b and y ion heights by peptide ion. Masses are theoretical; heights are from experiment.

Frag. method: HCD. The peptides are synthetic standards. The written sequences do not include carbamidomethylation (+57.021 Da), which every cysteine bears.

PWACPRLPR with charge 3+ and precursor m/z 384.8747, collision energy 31
-----
175.119|0.07 y1
271.182|0.01 y4(2+)
272.172|0.04 y2
284.139|0.02 b2
319.708|0.05 y5(2+)
355.176|0.01 b3
385.256|0.14 y3
399.724|0.04 y6(2+)
435.242|0.48 y7(2+)
441.226|0.01 b7(2+)
515.207|0.01 b4
528.282|1.00 y8(2+)
638.410|0.02 y5
798.440|0.01 y6
869.477|0.01 y7
881.445|0.01 b7
-----

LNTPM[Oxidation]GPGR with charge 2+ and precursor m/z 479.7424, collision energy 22
-----
175.119|0.01 y1
228.134|0.58 b2
232.140|0.01 y2
267.129|0.01 y5(2+)
315.655|0.34 y6(2+)
329.182|0.47 b3
366.179|0.44 y7(2+)
386.215|0.11 y4
423.200|0.07 y8(2+)
533.250|0.05 y5
573.270|0.03 b5
630.292|1.00 b6
630.303|1.00 y6
731.350|0.50 y7
784.366|0.01 b8
845.393|0.08 y8
-----

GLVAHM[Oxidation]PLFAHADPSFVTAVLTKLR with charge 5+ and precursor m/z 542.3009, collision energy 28
-----
171.113|0.67 b2
288.203|0.15 y2
315.719|0.34 y5(2+)
365.253|0.22 y6(2+)
400.771|0.25 y7(2+)
416.298|0.12 y3
451.295|1.00 y8(2+)
500.829|0.78 y9(2+)
517.346|0.55 y4
552.314|0.16 y15(3+)
574.364|0.31 y10(2+)
625.016|0.24 y17(3+)
630.430|0.97 y5
666.406|0.68 y12(2+)
688.843|0.37 b13(2+)
695.061|0.85 y19(3+)
723.919|0.23 y13(2+)
729.498|0.50 y6
759.438|0.24 y14(2+)
780.885|0.36 b15(2+)
800.535|0.35 y7
854.419|0.21 b16(2+)
901.583|0.39 y8
-----

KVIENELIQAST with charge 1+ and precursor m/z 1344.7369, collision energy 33
-----
228.171|0.12 b2
341.255|0.34 b3
406.193|0.11 y4
470.297|0.22 b4
519.277|0.04 y5
584.340|0.16 b5
713.383|0.94 b6
826.467|1.00 b7
939.551|0.69 b8
1067.609|0.16 b9
1138.647|0.10 b10
-----

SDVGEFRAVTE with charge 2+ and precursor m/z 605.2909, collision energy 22
-----
148.060|0.23 y1
203.066|0.20 b2
249.108|1.00 y2
302.135|0.23 b3
348.177|0.03 y3
359.156|0.06 b4
396.188|0.01 b7(2+)
419.214|0.02 y4
426.217|0.01 y7(2+)
431.706|0.03 b8(2+)
454.727|0.01 y8(2+)
481.241|0.06 b9(2+)
488.199|0.07 b5
504.261|0.21 y9(2+)
531.764|0.11 b10(2+)
561.775|0.01 y10(2+)
575.315|0.05 y5
635.267|0.01 b6
722.383|0.11 y6
791.368|0.02 b7
851.426|0.04 y7
862.405|0.03 b8
908.447|0.26 y8
961.474|0.26 b9
1007.516|0.05 y9
1062.521|0.05 b10
1122.543|0.01 y10
-----

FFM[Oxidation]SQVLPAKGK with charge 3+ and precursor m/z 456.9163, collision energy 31
-----
147.113|0.07 y1
204.134|0.07 y2
250.663|0.19 y5(2+)
295.144|0.03 b2
307.205|0.02 y6(2+)
332.229|0.14 y3
403.266|0.07 y4
442.180|0.10 b3
500.319|1.00 y5
529.212|0.03 b4
537.802|0.04 y10(2+)
611.337|0.04 y11(2+)
613.403|0.10 y6
657.270|0.19 b5
712.472|0.02 y7
756.339|0.14 b6
927.562|0.02 y9
-----

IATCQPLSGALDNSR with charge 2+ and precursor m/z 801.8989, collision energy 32
-----
175.119|0.03 y1
185.128|0.09 b2
262.151|0.01 y2
286.176|0.04 b3
376.194|0.11 y3
446.207|0.02 b4
491.221|0.04 y4
515.270|0.06 y10(2+)
574.265|0.04 b5
579.299|0.01 y11(2+)
604.305|0.05 y5
671.318|0.01 b6
675.342|0.03 y6
709.838|0.01 y13(2+)
732.363|0.15 y7
784.402|0.02 b7
819.396|0.19 y8
932.480|0.06 y9
1029.532|1.00 y10
1157.591|0.10 y11
1317.622|0.05 y12
1418.669|0.03 y13
1489.706|0.01 y14
-----

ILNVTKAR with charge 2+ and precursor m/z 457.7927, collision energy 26
-----
175.119|0.17 y1
227.175|0.36 b2
341.218|0.23 b3
344.709|0.32 y6(2+)
401.251|0.38 y7(2+)
475.299|0.33 y4
574.367|0.18 y5
688.410|1.00 y6
801.494|0.11 y7
-----

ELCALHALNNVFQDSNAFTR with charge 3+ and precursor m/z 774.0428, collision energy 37
-----
175.119|0.40 y1
243.134|0.10 b2
276.167|0.18 y2
423.235|0.16 y3
474.202|0.07 b4
494.272|0.16 y4
587.286|0.09 b5
608.315|0.15 y5
695.347|0.80 y6
724.345|0.21 b6
795.382|0.30 b7
810.374|0.74 y7
908.466|0.20 b8
938.433|0.80 y8
1022.509|0.23 b9
1085.501|1.00 y9
1136.552|0.28 b10
1184.569|0.05 y10
1235.620|0.12 b11
-----